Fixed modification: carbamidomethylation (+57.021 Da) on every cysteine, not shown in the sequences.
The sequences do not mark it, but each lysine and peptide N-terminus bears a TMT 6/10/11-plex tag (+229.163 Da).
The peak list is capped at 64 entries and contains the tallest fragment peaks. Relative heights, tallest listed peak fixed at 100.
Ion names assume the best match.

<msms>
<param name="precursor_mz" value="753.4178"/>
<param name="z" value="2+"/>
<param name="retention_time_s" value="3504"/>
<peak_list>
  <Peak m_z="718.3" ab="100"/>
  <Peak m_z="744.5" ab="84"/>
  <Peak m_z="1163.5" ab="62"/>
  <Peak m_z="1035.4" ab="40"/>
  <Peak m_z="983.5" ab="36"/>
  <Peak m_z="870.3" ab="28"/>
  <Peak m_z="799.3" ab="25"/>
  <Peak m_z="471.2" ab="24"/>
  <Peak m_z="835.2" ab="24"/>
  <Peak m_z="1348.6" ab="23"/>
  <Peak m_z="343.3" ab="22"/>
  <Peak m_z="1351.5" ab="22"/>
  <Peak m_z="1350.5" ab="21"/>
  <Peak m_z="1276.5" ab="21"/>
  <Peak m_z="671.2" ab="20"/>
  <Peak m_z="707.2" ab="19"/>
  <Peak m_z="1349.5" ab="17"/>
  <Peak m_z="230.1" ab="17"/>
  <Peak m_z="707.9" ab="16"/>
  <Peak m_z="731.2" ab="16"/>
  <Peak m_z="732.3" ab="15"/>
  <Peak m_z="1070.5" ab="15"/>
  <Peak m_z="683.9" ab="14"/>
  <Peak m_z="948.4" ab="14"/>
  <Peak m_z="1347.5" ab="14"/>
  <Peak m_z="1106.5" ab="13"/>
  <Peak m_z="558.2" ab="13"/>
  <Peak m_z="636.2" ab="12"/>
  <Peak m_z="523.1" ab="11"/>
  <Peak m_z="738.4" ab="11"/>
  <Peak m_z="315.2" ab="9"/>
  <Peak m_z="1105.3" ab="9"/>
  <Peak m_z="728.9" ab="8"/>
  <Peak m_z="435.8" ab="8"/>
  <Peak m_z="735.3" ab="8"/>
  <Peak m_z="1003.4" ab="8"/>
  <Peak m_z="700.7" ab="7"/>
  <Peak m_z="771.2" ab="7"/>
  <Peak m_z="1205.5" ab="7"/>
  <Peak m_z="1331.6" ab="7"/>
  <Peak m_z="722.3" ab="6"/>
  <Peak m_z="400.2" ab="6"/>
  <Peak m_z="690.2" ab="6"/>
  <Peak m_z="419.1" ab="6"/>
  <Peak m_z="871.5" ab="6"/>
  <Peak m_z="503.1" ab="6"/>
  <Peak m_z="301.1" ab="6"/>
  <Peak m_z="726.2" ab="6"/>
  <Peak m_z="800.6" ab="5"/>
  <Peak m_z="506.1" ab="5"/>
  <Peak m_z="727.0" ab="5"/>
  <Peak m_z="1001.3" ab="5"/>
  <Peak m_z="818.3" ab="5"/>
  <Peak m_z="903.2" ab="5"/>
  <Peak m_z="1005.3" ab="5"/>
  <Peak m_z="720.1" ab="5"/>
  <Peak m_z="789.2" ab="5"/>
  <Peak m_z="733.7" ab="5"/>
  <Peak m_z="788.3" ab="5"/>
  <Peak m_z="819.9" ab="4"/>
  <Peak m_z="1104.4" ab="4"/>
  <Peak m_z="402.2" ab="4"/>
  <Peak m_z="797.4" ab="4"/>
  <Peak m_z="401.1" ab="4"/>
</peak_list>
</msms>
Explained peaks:
m/z 523.1: y4
m/z 636.2: y5
m/z 707.2: y6
m/z 835.2: y7
m/z 948.4: y8
m/z 1035.4: y9
m/z 1163.5: y10
m/z 343.3: b1
m/z 471.2: b2
m/z 558.2: b3
m/z 671.2: b4
m/z 799.3: b5
m/z 870.3: b6
m/z 983.5: b7
m/z 1070.5: b8
m/z 1331.6: b10
m/z 419.1: y3-NH3
m/z 506.1: y4-NH3
m/z 690.2: y6-NH3
m/z 818.3: y7-NH3
m/z 315.2: a1
m/z 744.5: p-H2O++
Putative peptide: LQSLQALSCTR, probability 99%
Modified residues: only the fixed ones | Formula: C60[13C]4H113N18[15N]O20S | Calculated monoisotopic mass: 1504.8235 Da | Precursor mass error: -1.6 ppm | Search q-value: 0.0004 | From protein: Tubulin-specific chaperone E (Tbce, Q8CIV8) | Location: 332-342 | Organism: Mus musculus

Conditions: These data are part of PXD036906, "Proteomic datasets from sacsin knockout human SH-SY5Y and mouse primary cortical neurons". Origin (species): Mus musculus. Peptides were generated by digestion with trypsin. Fragmented using CID. Low-resolution MS/MS; allow 0.5 m/z on fragment masses.